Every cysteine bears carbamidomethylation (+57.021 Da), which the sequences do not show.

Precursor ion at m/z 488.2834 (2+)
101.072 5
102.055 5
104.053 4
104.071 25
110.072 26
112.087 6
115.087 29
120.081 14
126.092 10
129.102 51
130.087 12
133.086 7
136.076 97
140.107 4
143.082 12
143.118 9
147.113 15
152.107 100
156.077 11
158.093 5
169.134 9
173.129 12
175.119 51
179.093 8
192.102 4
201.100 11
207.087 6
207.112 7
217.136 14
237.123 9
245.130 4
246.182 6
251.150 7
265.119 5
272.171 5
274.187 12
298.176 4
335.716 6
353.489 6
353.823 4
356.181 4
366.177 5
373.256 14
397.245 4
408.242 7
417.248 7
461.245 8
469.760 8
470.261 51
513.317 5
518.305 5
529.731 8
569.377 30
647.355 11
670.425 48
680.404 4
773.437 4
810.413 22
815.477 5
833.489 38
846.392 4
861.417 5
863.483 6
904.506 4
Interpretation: AAYTK[Crotonyl]VVR
Chance of being right: 0.99
Modifications: crotonylation on K5
Molecular formula: C45H74N12O12
Monoisotopic mass: 974.5549 Da
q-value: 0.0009
Source protein: Glucose-6-phosphate 1-dehydrogenase (zwf, Q8XCJ6)
Species: Escherichia coli
Observed mass: 974.552 Da
Residues whose order the peaks leave open: none
Fragment ions:
* 175.119 = y1
* 274.187 = y2
* 373.256 = y3
* 569.377 = y4
* 670.425 = y5
* 335.716 = y5^2+
* 833.489 = y6
* 417.248 = y6^2+
* 143.082 = b2
* 158.093 = y1-NH3
* 815.477 = y6-H2O
* 408.242 = y6-H2O^2+
* 115.087 = a2
* 397.245 = int TK[Crotonyl]V
* 112.087 = immonium R-NH3
* 136.076 = immonium Y

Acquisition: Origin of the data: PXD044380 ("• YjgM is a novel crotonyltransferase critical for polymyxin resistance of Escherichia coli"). The analysed material came from Escherichia coli. Experimental condition: material: whole-cell protein; genotype: wild type; extract: crotonyl-lysine peptide enrichment. Digestion was done with trypsin. Which instrument and fragmentation? Q Exactive and HCD.